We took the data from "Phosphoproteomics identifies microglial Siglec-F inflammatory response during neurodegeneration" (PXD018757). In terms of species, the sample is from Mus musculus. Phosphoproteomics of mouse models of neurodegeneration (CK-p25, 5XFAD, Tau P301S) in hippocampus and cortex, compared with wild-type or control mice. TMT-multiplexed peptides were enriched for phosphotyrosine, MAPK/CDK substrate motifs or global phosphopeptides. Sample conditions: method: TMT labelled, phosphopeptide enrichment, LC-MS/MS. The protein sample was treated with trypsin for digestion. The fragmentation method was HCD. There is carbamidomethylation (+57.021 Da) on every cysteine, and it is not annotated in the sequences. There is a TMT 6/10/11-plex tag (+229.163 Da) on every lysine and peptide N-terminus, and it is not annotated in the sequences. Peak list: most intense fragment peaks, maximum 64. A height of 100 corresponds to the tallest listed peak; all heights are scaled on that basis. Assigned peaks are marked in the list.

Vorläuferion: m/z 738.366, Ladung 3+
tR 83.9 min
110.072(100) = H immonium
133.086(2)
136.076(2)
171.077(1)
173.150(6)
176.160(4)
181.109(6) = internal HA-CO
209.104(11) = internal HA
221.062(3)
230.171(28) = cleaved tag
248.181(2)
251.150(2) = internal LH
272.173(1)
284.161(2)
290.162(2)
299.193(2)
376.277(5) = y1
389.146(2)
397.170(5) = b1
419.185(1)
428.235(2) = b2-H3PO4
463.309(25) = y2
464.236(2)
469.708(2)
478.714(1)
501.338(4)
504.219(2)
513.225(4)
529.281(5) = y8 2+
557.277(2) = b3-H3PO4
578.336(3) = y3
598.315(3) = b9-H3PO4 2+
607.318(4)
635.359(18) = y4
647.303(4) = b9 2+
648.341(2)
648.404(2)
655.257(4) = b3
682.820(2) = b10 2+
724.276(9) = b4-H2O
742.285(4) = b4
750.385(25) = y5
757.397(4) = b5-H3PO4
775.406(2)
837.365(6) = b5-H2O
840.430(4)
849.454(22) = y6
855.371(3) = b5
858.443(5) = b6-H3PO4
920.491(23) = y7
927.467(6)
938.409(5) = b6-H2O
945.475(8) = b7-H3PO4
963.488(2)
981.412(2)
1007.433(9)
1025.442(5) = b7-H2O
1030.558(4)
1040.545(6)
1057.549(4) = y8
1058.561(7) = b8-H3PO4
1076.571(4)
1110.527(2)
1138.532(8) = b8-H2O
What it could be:
* S(+79.97)EESLTSLHAVDGDSK [0.99]
Modifications: phosphorylation on S1; Chemical formula: C84[13C]8H152N21[15N]2O37P; Share of listed intensity explained: 80%; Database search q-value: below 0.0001; Protein match: Rho GTPase-activating protein 32 (Arhgap32, Q811P8); Residues: 706-721; Precursor neutral mass: 2212.076 Da; Stretches of unproven order: T6-L8